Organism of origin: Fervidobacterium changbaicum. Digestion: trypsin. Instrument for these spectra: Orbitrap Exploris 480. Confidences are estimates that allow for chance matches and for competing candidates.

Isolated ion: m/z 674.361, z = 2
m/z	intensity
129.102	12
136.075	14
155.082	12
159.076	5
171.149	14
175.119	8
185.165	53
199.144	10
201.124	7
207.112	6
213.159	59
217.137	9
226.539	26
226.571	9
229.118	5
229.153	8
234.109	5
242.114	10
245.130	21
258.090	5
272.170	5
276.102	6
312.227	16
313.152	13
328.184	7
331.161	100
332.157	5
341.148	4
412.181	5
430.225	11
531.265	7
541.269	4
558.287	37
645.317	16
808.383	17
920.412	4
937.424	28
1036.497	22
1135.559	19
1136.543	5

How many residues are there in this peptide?
It contains 12 residues.

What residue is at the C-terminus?
Lysine [K].

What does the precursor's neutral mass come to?
That works out to 1346.707 Da: (m/z − 1.00728) × 2.

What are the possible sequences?
VIVVEYSPENAK - 99%

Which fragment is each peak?
m/z 558.287: y5
m/z 645.317: y6
m/z 808.383: y7
m/z 937.424: y8
m/z 1036.497: y9
m/z 1135.559: y10
m/z 213.159: b2
m/z 312.227: b3
m/z 129.102: y1-H2O
m/z 201.124: y2-NH3
m/z 185.165: a2
m/z 171.149: int. VV-CO
m/z 199.144: int. VV
m/z 229.118: int. VE
m/z 328.184: int. VVE
m/z 412.181: int. PENA
m/z 136.075: Imm-Y

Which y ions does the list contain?
y5, y6, y7, y8, y9 and y10.